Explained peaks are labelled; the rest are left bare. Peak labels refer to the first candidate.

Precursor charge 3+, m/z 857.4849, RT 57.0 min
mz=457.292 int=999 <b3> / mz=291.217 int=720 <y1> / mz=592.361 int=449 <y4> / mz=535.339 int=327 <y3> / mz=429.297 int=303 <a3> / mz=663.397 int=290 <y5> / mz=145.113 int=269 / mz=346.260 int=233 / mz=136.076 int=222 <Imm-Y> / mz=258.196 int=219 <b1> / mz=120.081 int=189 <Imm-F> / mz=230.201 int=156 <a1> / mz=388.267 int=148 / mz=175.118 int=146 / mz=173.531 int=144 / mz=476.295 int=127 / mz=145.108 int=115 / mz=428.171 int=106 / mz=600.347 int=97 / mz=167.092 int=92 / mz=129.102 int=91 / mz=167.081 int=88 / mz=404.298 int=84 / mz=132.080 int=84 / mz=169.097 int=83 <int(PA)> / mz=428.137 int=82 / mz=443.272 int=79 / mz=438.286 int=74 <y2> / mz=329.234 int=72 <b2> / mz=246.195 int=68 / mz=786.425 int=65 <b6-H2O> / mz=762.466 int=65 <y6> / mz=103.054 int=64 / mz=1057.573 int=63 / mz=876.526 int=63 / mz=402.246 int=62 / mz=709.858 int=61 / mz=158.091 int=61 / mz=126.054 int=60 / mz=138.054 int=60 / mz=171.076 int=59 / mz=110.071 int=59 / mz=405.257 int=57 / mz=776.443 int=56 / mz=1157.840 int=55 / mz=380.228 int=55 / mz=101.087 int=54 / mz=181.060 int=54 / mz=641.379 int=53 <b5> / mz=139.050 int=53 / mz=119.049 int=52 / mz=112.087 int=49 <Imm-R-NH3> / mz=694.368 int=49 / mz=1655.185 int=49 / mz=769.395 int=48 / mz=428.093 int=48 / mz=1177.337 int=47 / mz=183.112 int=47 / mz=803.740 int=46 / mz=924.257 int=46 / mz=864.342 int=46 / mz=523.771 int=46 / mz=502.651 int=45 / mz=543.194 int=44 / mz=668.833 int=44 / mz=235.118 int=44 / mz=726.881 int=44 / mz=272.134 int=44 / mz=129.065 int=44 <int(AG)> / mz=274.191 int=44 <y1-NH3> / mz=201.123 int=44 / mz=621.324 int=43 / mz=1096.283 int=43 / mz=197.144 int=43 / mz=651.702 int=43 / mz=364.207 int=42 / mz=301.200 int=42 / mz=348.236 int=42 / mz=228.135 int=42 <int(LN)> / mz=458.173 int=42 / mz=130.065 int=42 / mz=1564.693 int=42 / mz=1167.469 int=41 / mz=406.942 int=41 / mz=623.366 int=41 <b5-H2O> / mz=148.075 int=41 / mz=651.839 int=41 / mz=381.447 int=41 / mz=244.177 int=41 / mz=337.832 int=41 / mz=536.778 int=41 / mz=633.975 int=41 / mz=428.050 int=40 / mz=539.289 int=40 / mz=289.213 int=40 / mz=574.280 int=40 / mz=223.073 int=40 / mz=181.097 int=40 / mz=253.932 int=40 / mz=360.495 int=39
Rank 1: (itraq4)-IAQPSYPPARPASTLNVAGPFK(itraq4)
Conf.: fairly confident, 90%
Calculated monoisotopic mass: 2569.4260 Da
Mass error: +2.7 ppm
Matched intensity: 47%
Cleavages seen: 10 of 21
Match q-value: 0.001
Measured neutral mass: 2569.433 Da
Stretches of unproven order: P4-S5, Y6-N16

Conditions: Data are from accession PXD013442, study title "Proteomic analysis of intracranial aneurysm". Derived from Homo sapiens. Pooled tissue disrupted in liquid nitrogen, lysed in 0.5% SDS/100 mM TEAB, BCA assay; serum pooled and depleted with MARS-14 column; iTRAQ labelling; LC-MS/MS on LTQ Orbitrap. Proteolysis: trypsin. Setup: LTQ Orbitrap, HCD.